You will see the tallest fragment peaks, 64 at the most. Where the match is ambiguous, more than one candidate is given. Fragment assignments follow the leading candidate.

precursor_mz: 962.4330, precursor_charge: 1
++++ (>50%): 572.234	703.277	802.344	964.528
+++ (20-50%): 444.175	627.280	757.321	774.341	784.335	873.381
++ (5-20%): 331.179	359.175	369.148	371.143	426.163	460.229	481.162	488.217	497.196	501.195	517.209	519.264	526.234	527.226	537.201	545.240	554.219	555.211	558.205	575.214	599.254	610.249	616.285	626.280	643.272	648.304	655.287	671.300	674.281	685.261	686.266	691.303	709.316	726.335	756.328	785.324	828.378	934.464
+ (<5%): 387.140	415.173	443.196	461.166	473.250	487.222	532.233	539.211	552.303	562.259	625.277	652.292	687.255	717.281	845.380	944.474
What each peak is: 519.264 = y6 | 648.304 = y7 | 444.175 = b4 | 501.195 = b5 | 572.234 = b6 | 703.277 = b7 | 802.344 = b8 | 873.381 = b9 | 554.219 = b6-H2O | 555.211 = b6-NH3 | 685.261 = b7-H2O | 784.335 = b8-H2O | 785.324 = b8-NH3 | 774.341 = a8 | 845.380 = a9 | 359.175 = internal GAMV
Putative peptide: GEQEGAMVAA (near certain)
Modified residues: none | Elemental formula: C38H63N11O16S | Theoretical neutral mass: 961.4175 Da | Share of listed intensity explained: 43% | Backbone bonds with an ion: 7 of 9 | Source protein: Heterogeneous nuclear ribonucleoprotein D0 (HNRNPD, Q14103) | Species: Homo sapiens

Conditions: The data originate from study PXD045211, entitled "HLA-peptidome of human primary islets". In terms of species, the sample is from Homo sapiens. Enzyme: none (no digestion step). Run on timsTOF SCP.